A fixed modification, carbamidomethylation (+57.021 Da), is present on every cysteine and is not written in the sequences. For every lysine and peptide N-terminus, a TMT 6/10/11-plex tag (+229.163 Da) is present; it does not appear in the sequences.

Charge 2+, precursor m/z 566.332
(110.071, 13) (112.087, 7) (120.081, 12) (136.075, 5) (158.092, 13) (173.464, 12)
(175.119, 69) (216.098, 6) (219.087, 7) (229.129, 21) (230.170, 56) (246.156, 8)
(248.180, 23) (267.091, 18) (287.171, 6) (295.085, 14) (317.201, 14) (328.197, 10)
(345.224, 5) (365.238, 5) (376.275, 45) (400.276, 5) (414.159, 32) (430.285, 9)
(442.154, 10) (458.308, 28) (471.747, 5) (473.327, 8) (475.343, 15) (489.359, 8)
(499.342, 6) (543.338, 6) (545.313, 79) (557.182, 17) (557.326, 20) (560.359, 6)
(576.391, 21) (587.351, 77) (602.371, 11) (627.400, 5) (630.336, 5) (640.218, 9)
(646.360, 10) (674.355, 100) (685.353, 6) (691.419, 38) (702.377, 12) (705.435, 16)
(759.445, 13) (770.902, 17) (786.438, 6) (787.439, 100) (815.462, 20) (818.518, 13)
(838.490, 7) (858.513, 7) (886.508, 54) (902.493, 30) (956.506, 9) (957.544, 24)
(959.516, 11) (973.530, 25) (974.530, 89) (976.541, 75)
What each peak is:
175.119 y1 +R
246.156 y2 +A
345.224 y3 +V
458.308 y4 +I
587.351 y5 +E
702.377 y6 +D
815.462 y7 +L
317.201 b1 +S
430.285 b2 +L
545.313 b3 +D
674.355 b4 +E
787.439 b5 +I
886.508 b6 +V
957.544 b7 +A
158.092 y1-NH3
229.129 y2-NH3
328.197 y3-NH3
685.353 y6-NH3
646.360 a4
759.445 a5
858.513 a6
557.326 prec-H2O++
112.087 R-NH3 immonium
230.170 tag ion
Top hit: SLDEIVAR
Estimated probability: 99%
Next best: none found
Mods: only the fixed ones; Molecular formula: C46[13C]4H87N12[15N]O16; Explained intensity: 53%; Organism: Chaetomium thermophilum; Observed mass: 1130.649 Da

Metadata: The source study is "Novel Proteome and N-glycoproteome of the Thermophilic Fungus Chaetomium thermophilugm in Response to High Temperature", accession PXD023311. The material is from Thermochaetoides thermophila. The sample: strain: CGMCC 3.17990; material: mycelium; medium: CCM medium; time: 3 days growth; temperature: 30, 50 and 55 °C mixed in one TMT set; fraction: 15. Proteins were proteolysed with trypsin. Precursors were fragmented using HCD; instrument: Q Exactive Plus.